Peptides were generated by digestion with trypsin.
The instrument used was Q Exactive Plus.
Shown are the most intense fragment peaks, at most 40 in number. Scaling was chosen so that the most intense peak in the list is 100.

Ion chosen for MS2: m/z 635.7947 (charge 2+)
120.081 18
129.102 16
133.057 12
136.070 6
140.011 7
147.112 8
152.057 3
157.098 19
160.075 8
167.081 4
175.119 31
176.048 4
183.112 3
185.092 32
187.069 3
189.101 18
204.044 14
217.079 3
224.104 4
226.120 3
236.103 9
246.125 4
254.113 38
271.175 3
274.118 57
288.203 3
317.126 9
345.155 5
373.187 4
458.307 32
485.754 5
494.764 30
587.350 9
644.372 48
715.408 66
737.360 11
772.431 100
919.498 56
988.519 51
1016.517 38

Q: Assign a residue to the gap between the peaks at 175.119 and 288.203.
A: Measured gap 113.084 versus residue mass 113.084: a match to leucine or isoleucine (L/I).

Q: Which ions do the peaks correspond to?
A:
120.081  immonium F
157.098  a2
167.081  b2-H2O
175.119  y1
185.092  b2
187.069  internal GE
254.113  b3-H3PO4
271.175  y2-NH3
288.203  y2
458.307  y4
494.764  y10-H3PO4^2+
587.350  y5
644.372  y6
715.408  y7
772.431  y8
919.498  y9
988.519  y10-H3PO4

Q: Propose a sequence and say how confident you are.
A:
#1 SPS[Phospho]FGAGEGLLR 0.99